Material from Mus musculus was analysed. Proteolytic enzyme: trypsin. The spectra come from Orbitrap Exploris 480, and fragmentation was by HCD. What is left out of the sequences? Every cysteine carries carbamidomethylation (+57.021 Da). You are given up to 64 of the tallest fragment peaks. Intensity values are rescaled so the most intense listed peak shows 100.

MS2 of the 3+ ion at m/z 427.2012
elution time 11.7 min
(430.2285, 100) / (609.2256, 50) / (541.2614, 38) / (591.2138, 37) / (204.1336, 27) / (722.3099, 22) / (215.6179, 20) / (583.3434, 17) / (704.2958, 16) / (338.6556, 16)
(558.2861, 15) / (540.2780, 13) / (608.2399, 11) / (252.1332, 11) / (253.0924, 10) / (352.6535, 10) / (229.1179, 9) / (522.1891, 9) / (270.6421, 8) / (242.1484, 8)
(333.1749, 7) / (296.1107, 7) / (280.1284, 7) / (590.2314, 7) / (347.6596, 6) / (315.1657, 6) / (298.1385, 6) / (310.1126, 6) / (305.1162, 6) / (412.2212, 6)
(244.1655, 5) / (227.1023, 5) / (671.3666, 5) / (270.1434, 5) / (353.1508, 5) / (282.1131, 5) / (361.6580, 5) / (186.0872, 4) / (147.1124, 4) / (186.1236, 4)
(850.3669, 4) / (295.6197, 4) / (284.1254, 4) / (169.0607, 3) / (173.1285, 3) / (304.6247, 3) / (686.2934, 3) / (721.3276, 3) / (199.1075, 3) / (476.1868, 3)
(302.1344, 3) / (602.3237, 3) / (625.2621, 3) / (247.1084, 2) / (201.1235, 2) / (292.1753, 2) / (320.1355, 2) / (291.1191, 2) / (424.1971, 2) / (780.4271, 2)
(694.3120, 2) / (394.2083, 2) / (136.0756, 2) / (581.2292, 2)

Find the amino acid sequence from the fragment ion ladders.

Precursor record: m/z 427.2012 | charge 3+ | neutral mass 1278.582 Da.

y series from the C-terminal end, starting value H2O + H+ (19.018):
y1 147.1124: +128.0946 = K
y2 204.1336: +57.0212 = G
y3 333.1749: +129.0413 = E
y4 430.2285: +97.0536 = P
y5 558.2861: +128.0576 = Q
y6 671.3666: +113.0805 = L/I
Whole peptide (MH+) minus the last y ion: 608.22 = residues not identified by this step

We read the b series from the N-terminus, starting from a proton (1.007):
b2 253.0924: +252.0851 = possibly D + H
b3 310.1126: +57.0202 = G
b5 522.1891: +212.0765 = possibly D + P
b6 609.2256: +87.0365 = S
b7 722.3099: +113.0843 = L/I
b8 850.3669: +128.0570 = Q

Result: [252.0851 Da]G[212.0765 Da]SLQPEGK, incomplete where a mass is shown. Any L could be I.

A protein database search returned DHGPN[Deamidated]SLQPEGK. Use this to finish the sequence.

- DH: calculated 252.086, observed 252.0851
- PN[Deamidated]: calculated 212.080, observed 212.0765
Total: 1278.584 Da calculated, 1278.582 Da from the precursor.

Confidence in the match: strong
Marked peaks: 147.1124 is y1; 173.1285 is int SL-28; 186.1236 is y2-18; 199.1075 is int PE-28; 201.1235 is int SL; 204.1336 is y2; 215.6179 is y4^2+; 227.1023 is int PE; 242.1484 is int LQ; 253.0924 is b2; 270.6421 is y5-18^2+; 284.1254 is int PEG; 296.1107 is b6-18^2+; 305.1162 is b6^2+; 310.1126 is b3; 315.1657 is y3-18; 333.1749 is y3; 352.6535 is b7-18^2+; 361.6580 is b7^2+; 412.2212 is y4-18; 430.2285 is y4; 522.1891 is b5; 540.2780 is y5-18; 541.2614 is y5-17; 558.2861 is y5; 581.2292 is a6; 591.2138 is b6-18; 609.2256 is b6; 671.3666 is y6; 694.3120 is a7; 704.2958 is b7-18; 722.3099 is b7; 850.3669 is b8